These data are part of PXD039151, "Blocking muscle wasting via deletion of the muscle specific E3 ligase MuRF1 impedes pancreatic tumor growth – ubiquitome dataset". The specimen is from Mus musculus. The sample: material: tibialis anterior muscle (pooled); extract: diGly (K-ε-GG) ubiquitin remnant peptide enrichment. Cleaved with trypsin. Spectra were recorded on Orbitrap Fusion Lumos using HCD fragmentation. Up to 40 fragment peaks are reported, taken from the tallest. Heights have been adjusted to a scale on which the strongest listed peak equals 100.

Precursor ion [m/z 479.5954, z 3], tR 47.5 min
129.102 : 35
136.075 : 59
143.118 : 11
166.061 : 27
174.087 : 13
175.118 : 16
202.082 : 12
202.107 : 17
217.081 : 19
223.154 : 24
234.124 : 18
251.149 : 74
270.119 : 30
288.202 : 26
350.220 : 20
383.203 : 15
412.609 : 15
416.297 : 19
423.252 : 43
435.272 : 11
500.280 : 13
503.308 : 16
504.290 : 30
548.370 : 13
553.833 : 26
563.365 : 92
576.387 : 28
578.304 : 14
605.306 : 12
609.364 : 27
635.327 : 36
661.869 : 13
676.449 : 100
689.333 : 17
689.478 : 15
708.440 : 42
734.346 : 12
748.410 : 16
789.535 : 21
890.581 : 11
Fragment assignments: 416.297 (y3 +IRK) | 563.365 (y4 +F) | 676.449 (y5 +I) | 789.535 (y6 +I) | 890.581 (y7 +T) | 503.308 (y8++ +D) | 553.833 (y9++ +T) | 661.869 (y11++ +SE) | 202.082 (b2 +NS) | 129.102 (y1-H2O) | 174.087 (a2)
Proposed sequence: NSETDTIIFIRK - 99%
Formula: C63H105N17O21; Theoretical neutral mass: 1435.7671 Da; Precursor mass error: -1.9 ppm; Bonds covered: 9 of 11; Protein's organism: Mus musculus; Precursor neutral mass: 1435.764 Da